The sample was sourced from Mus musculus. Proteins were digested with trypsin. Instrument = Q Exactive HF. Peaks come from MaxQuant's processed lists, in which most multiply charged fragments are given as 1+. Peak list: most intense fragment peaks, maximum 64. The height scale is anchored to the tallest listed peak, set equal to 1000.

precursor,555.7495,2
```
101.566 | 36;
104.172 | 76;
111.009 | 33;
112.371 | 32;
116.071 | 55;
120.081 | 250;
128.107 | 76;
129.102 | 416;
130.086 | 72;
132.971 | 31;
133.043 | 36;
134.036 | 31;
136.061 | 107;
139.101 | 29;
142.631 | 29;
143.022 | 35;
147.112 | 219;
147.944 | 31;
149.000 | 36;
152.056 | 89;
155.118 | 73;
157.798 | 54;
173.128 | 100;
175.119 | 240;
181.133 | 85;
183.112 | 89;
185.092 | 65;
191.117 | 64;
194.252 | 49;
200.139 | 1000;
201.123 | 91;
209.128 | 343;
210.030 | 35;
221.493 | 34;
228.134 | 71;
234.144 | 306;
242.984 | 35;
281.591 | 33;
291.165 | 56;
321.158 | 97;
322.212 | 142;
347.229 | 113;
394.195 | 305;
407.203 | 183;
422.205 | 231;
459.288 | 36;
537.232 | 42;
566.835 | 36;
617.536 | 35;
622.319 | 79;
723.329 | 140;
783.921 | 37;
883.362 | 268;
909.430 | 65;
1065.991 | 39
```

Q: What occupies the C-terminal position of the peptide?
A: It is lysine (K).

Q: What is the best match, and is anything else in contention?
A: NIC[Carbamidomethyl]SVDTC[Propionamide]K
Probability correct: 0.90

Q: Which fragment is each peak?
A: 129.10 (y1-H2O), 130.09 (y1-NH3), 133.04 (imm(C(cam))), 147.11 (y1), 200.14 (a2), 228.13 (b2), 321.16 (y2), 422.21 (y3), 537.23 (y4), 723.33 (y6), 883.36 (y7)